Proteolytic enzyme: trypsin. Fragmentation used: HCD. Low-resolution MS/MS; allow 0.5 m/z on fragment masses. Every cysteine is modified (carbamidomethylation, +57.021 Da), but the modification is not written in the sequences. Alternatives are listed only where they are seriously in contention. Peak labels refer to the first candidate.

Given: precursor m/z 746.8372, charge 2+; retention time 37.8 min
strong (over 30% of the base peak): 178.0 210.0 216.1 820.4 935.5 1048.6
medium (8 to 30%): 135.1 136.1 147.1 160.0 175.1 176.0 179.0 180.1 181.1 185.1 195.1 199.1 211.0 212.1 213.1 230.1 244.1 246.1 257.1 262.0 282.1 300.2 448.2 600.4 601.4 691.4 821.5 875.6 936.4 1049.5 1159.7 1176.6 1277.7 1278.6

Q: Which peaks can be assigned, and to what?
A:
175.1: y1
448.2: y3
691.4: y5
820.4: y6
935.5: y7
1048.6: y8
1176.6: y9
1277.7: y10
216.1: b2
1159.7: y9-NH3
199.1: b2-NH3
300.2: b3-NH3
821.5: y6 isotope
936.4: y7 isotope
1049.5: y8 isotope

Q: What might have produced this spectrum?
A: SQTQLDENESWR
Certainty: almost certain, 99%

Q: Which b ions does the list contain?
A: b2.

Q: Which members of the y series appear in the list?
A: y1, y3, y5, y6, y7, y8, y9 and y10.

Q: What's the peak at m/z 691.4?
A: Peak at m/z 691.4, assigned y5: the last 5 residues (NESWR), charge 1+.